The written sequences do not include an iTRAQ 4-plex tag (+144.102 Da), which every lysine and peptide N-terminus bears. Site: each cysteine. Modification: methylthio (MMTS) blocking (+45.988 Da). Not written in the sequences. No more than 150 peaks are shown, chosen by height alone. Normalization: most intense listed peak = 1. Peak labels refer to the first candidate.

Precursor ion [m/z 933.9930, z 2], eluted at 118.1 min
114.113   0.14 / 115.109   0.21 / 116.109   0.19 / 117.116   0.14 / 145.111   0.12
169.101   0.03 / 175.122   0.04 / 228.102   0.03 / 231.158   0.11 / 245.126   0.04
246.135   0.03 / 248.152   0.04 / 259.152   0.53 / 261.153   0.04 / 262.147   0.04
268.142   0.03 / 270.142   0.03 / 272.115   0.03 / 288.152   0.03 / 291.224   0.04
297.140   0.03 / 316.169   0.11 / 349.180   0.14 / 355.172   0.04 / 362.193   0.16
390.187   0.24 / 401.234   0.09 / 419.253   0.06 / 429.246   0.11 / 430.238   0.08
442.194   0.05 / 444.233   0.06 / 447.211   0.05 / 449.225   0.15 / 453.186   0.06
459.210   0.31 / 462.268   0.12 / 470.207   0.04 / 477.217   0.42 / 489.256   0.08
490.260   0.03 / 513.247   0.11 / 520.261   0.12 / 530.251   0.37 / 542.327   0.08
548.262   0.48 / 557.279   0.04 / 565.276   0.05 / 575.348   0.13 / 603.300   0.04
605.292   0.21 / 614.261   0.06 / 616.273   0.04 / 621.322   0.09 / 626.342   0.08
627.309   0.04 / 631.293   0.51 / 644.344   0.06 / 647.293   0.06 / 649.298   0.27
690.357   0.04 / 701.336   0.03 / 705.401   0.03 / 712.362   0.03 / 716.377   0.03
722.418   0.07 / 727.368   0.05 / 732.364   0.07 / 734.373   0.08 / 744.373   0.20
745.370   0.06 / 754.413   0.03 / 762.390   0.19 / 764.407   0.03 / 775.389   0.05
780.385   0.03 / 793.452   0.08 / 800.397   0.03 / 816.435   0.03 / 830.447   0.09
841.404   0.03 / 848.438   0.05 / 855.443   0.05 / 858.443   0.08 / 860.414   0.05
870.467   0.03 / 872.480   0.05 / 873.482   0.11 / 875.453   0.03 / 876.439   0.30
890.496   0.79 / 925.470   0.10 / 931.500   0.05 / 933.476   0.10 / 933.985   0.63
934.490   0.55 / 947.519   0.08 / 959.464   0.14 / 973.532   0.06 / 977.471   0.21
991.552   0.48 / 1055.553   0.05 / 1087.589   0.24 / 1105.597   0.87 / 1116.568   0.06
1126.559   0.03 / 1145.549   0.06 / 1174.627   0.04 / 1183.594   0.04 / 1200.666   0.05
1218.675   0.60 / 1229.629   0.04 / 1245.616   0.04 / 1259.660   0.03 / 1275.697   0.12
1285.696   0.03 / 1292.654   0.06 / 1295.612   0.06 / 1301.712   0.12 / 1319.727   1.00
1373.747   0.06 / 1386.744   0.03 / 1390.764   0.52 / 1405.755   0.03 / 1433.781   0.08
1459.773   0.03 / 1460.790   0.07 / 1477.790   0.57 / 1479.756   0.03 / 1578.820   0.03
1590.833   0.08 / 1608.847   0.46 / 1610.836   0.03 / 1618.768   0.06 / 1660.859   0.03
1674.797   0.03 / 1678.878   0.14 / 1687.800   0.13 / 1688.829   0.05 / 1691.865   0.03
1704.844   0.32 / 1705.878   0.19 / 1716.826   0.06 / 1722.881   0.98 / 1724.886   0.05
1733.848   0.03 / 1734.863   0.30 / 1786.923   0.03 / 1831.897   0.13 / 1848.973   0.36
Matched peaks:
y12: 1319.727
y10: 1105.597
y8: 890.496
y11: 1218.675
y14: 1477.790
b1: 259.152
y13: 1390.764
b5-H2O: 631.293
b4: 548.262
y9: 991.552
y15: 1608.847
b3: 477.217
b4-H2O: 530.251
b3-H2O: 459.210
b7: 876.439
b5: 649.298
b2: 390.187
y10-H2O: 1087.589
reporter: 115.109
b8: 977.471
b6-H2O: 744.373
b6: 762.390
reporter: 116.109
a2: 362.193
a3: 449.225
y3: 349.180
reporter: 117.116
reporter: 114.113
b8-H2O: 959.464
y5: 575.348
y12-H2O: 1301.712
a4: 520.261
y4: 462.268
y8-NH3: 873.482
int PAFL: 429.246
a1: 231.158
precursor-NH3++: 925.470
int LISS: 401.234
y15-H2O: 1590.833
y7: 793.452
y6: 722.418
y14-NH3: 1460.790
y13-NH3: 1373.747
b6-H2O 13C: 745.370
b11: 1292.654
y9-H2O: 973.532
b10: 1145.549
y11-H2O: 1200.666
y8-H2O: 872.480
a7: 848.438
y1: 175.122
y2-NH3: 245.126
y2: 262.147
int TPA: 270.142
y14-H2O: 1459.773
y6-NH3: 705.401
int ISS: 288.152
Candidate sequences:
1. NMSATLNTPAFLISSR (prob. 0.99)
Calculated monoisotopic mass: 1865.9791 Da
Precursor mass error: -4.1 ppm
Backbone bonds with an ion: 15 of 15
From protein: Dihydrolipoamide acetyltransferase component of pyruvate dehydrogenase complex (DN052_00385, A0A2W1KQM0)
Order taken from the database: none

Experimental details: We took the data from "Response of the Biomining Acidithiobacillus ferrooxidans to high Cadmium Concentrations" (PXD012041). The sample was prepared from Acidithiobacillus ferrooxidans ATCC 53993. Sample details: strain: ATCC 53993; material: cells; itraq mix: control (114), adapted to 100 mM CdSO4 (115), 60 min shock in 75 mM CdSO4 (116). The protease here was trypsin. Acquisition instrument: TripleTOF 5600.